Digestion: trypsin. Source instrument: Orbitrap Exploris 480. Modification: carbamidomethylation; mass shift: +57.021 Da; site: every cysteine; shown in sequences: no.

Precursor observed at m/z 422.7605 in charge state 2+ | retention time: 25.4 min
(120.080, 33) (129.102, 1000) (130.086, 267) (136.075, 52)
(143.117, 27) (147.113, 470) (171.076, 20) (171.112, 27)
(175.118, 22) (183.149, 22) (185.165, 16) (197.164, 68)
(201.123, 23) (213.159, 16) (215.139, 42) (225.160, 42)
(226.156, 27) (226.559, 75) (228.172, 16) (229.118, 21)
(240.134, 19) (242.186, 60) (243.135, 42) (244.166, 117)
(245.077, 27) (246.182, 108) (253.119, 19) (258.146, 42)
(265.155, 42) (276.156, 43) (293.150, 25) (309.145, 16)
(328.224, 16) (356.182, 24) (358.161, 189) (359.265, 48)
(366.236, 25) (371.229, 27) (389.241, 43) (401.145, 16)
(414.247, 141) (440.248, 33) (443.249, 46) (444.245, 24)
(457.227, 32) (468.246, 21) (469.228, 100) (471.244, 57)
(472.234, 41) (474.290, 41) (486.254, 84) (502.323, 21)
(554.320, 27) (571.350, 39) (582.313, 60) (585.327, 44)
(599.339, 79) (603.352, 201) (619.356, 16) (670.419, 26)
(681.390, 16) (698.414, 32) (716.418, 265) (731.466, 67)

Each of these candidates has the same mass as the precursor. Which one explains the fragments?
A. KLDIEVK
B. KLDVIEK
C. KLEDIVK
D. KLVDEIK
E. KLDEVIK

C: KLEDIVK.

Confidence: 99%
Annotation:
y(1) 147.113
y(2) 246.182
y(3) 359.265
y(4) 474.290
y(6) 716.418
b(2) 242.186
b(3) 371.229
b(4) 486.254
b(5) 599.339
b(6) 698.414
y(1)-H2O 129.102
y(1)-NH3 130.086
y(2)-H2O 228.172
y(5)-H2O 585.327
b(2)-NH3 225.160
b(4)-H2O 468.246
b(4)-NH3 469.228
b(5)-NH3 582.313
precursor-NH3++ 414.247
int IV-CO 185.165
int DI-CO 201.123
int IV 213.159
int LE-CO 215.139
int DI 229.118
int LE 243.135
int ED 245.077
int LED 358.161
int EDIV 457.227
int LEDI 471.244